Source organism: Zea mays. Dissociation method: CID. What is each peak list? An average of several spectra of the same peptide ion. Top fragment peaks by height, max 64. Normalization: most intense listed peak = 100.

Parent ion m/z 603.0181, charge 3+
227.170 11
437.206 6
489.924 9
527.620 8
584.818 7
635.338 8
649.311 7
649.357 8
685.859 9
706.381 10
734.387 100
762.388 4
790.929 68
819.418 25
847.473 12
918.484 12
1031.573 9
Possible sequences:
1) LLLPTTHLVGLMEIEK [99%]
Modifications: none; Formula: C83H143N19O23S; Calculated monoisotopic mass: 1806.0325 Da; Intensity explained: 97%; Backbone bonds with an ion: 11 of 15; Order taken from the database: M12-K16
Labelled peaks: y5 (649.31), y6 (762.39), y7 (819.42), y8 (918.48), y9 (1031.57), y10²⁺ (584.82), y11²⁺ (635.34), y12²⁺ (685.86), y13²⁺ (734.39), y13³⁺ (489.92), y14²⁺ (790.93), y14³⁺ (527.62), y15²⁺ (847.47), b2 (227.17), int(PTTH) (437.21), int(PTTHLV) (649.36)